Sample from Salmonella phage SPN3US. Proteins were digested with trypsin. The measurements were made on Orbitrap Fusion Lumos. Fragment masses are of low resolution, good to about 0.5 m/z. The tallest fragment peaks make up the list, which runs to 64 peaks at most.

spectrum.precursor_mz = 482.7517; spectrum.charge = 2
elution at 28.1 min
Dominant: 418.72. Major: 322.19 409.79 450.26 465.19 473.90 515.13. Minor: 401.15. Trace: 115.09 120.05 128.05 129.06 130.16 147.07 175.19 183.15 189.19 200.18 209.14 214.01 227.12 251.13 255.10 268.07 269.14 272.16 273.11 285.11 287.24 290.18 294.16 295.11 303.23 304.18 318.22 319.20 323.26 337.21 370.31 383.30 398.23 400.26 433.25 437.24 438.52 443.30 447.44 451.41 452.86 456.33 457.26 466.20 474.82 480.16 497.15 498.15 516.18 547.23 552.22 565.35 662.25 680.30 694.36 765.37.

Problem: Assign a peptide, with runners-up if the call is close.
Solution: QRDDFRK
How sure: confident
Runners-up: none found

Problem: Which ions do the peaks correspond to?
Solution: y1+ 147.07, y2+ 303.23, y3+ 450.26, y4+ 565.35, y5+ 680.30, y6++ 418.72, b2+ 285.11, b3+ 400.26, b4+ 515.13, b5+ 662.25, y1-H2O+ 129.06, y3-NH3+ 433.25, y4-H2O+ 547.23, b2-NH3+ 268.07, b4-H2O+ 497.15, b6-NH3++ or b6-H2O++ 401.15, b6++ or y6-H2O++ 409.79, prec-H2O++ 473.90, immonium F 120.05, y3+ M+1 451.41, b4+ M+1 516.18

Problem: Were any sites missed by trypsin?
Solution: The missed-cleavage count is 2, with no cut after R2 and R6.

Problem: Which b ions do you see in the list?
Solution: b2, b3, b4 and b5.